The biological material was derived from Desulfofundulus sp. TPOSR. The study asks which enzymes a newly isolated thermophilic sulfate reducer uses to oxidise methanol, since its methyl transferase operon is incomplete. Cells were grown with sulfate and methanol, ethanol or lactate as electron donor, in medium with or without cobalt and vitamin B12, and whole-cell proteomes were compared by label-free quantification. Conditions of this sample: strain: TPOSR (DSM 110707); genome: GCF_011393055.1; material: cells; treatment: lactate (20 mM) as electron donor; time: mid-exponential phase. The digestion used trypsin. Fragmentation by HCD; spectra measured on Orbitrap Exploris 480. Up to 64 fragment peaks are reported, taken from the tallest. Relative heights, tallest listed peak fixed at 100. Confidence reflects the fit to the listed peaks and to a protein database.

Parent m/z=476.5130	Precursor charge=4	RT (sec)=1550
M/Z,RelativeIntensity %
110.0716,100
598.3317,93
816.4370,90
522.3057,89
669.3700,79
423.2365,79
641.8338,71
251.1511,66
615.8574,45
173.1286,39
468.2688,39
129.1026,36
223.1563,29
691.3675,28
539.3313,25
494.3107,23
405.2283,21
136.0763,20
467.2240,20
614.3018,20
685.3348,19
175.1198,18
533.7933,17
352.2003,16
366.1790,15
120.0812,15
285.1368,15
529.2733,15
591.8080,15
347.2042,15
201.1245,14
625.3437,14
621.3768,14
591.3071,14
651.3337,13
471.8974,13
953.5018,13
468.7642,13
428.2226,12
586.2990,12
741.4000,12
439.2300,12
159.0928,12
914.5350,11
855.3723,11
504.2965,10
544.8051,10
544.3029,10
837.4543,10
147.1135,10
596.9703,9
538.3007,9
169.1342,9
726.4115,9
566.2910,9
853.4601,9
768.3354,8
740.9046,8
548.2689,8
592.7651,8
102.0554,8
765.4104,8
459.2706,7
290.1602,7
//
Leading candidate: HLTAVVTDLHFAPT[Dehydrated]ATAR
Match confidence: 0.80
Next best: HLTAVVTDLHFAPTAT[Dehydrated]AR, probability 0.05
Matched peaks, assuming the first: 110.0716: immonium H, 120.0812: immonium F, 173.1286: VT-28 internal, 175.1198: y1, 201.1245: VT internal, 223.1563: a2, 251.1511: b2, 285.1368: HF internal, 347.2042: y3, 352.2003: b3, 366.1790: DLH internal, 405.2283: b4-18, 423.2365: b4, 428.2226: y12^3+, 467.2240: TDLH internal, 494.3107: a5, 504.2965: b5-18, 522.3057: b5, 533.7933: y10^2+, 544.3029: b10^2+, 544.8051: b10^2+ isotope, 591.3071: y11^2+, 591.8080: y11^2+ isotope, 598.3317: y6, 621.3768: b6, 641.8338: y12^2+, 669.3700: y7, 691.3675: y13^2+, 740.9046: y14^2+, 741.4000: y14^2+ isotope, 816.4370: y8, 837.4543: b8, 953.5018: y9